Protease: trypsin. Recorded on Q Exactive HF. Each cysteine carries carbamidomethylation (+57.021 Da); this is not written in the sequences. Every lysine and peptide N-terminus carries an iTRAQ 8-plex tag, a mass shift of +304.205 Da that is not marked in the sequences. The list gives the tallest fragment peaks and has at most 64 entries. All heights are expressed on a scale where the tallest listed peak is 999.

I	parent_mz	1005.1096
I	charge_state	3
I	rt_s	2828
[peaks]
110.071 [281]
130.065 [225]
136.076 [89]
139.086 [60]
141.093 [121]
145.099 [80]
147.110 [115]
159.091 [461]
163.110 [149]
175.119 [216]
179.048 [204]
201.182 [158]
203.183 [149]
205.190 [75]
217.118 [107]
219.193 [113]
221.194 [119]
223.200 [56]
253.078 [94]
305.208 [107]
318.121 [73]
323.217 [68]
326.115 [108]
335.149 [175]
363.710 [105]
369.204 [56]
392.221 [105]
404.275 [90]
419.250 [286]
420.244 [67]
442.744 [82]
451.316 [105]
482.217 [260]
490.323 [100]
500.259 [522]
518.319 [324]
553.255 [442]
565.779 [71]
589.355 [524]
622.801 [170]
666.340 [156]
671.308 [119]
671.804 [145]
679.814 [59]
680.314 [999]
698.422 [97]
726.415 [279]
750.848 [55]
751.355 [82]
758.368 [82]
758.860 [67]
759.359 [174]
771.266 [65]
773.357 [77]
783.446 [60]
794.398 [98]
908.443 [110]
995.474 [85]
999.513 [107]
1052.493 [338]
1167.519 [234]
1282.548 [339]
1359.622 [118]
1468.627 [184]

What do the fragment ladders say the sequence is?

The 3+ precursor at m/z 1005.1096 corresponds to a neutral mass of 3012.307 Da.

The y ladder begins at 19.018 (water plus a proton) and is read from the C-terminus:
y1 175.119: +156.101 = R
y2 335.149: +160.030 = C(+57.02)
y3 482.217: +147.068 = F
y4 553.255: +71.038 = A
y5 666.340: +113.085 = L/I
y6 794.398: +128.058 = Q
y7 908.443: +114.045 = N
y8 995.474: +87.031 = S
y9 1052.493: +57.019 = G
y10 1167.519: +115.026 = a mass that would fit D
y11 1282.548: +115.029 = D
y12 1468.627: +186.079 = W
Gap between the last y ion and the whole peptide (MH+): 1544.69 = residues left unassigned

b series, read from the N-terminus, beginning at a proton (1.007):
b1 419.250: +418.243 = N with the terminal +304.21
b2 518.319: +99.069 = V
b3 589.355: +71.036 = A
b4 726.415: +137.060 = H
b5 783.446: +57.031 = G
b7 999.513: +216.067 = a gap (could be D + T, or E + S, in either order)
b 1359.622: +360.109 = residues left unassigned

Across the two ladders, b 1359.622 to the complement of y 1468.627: 186.07 = W

Putting the steps together: NVAHG[216.067 Da][360.109 Da]WWD[115.026 Da]GSNQLAFCR. This is not a full sequence. L stands for leucine or isoleucine, which have the same mass.

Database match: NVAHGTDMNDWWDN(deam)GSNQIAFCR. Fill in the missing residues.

TD weighs 216.075, for the gap of 216.067.
MND weighs 360.110, for the gap of 360.109.
N(deam) weighs 115.027, for the gap of 115.026.
Whole peptide: calculated 3012.319 Da, measured 3012.307.

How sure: confident, 99%
Fragment annotation: 110.071: imm(H), 159.091: imm(W), 175.119: y1, 318.121: y2-NH3, 335.149: y2, 363.710: b4²⁺, 392.221: b5²⁺, 419.250: b1, 442.744: b6²⁺, 482.217: y3, 490.323: a2, 500.259: b7²⁺, 518.319: b2, 553.255: y4, 565.779: b8²⁺, 589.355: b3, 622.801: b9²⁺, 666.340: y5, 671.308: b10-H2O²⁺, 671.804: b10-NH3²⁺, 680.314: b10²⁺, 698.422: a4, 726.415: b4, 773.357: b11²⁺, 783.446: b5, 794.398: y6, 908.443: y7, 995.474: y8, 999.513: b7, 1052.493: y9, 1167.519: y10, 1282.548: y11, 1359.622: b10, 1468.627: y12